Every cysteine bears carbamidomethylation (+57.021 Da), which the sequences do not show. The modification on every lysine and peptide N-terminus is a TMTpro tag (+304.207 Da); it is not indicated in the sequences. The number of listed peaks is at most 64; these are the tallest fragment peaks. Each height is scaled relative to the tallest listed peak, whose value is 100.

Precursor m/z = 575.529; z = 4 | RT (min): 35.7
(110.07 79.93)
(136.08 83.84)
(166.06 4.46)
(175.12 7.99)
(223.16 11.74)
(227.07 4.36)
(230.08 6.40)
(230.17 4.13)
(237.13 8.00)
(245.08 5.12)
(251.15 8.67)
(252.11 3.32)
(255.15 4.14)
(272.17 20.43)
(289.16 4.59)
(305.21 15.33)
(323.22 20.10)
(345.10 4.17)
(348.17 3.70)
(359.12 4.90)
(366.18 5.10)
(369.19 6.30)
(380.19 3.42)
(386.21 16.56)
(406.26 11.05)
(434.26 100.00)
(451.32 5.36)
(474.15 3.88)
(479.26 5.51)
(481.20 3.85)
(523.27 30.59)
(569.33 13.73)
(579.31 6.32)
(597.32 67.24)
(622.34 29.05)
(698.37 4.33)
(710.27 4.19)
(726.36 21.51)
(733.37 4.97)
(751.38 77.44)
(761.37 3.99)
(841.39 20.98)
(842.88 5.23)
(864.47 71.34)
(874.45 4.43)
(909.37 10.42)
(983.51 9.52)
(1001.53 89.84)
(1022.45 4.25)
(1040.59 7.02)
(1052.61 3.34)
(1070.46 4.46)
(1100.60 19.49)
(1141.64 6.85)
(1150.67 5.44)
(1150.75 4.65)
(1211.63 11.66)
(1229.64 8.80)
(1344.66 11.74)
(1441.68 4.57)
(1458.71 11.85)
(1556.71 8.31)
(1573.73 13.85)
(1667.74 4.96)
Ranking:
#1 EYEDNDEVHIEVHNPR, near certain
Modified residues: only the fixed ones | Chemical formula: C92[13C]7H148N26[15N]2O35 | Calculated monoisotopic mass: 2298.0837 Da | Explained intensity: 90% | Backbone bonds with an ion: 15 of 15 | From protein: Cleavage and polyadenylation specific factor 3 (Cpsf3, A0A8I5ZTR8) | Residues: 434-449 | Organism: Rattus norvegicus
Fragment matches: H immonium 110.07; Y immonium 136.08; y1 175.12; int. HI-28 223.16; int. ED-18 227.07; int. DN 230.08; int. VH 237.13; int. ED 245.08; int. HI 251.15; int. HN 252.11; y2-17 255.15; y2 272.17; intact tag 305.21; int. DND 345.10; int. EVH-18 348.17; int. EDN 359.12; int. EVH 366.18; y3-17 369.19; int. HIE 380.19; y3 386.21; a1 406.26; b1 434.26; int. EDND 474.15; int. EVHI 479.26; int. DEVH 481.20; y4 523.27; a2 569.33; b2-18 579.31; b2 597.32; y5 622.34; a3 698.37; b3 726.36; y6-18 733.37; y6 751.38; b4 841.39; y14-18^2 842.88; y7 864.47; y8 1001.53; b6 1070.46; y9 1100.60; y10-18 1211.63; y10 1229.64; y11 1344.66; y12-17 1441.68; y12 1458.71; y13-17 1556.71; y13 1573.73

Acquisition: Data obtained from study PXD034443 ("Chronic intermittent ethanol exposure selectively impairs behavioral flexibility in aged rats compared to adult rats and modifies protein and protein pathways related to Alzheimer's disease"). Taxonomy: Rattus norvegicus. Enzyme: trypsin. Data were collected on Q Exactive HF.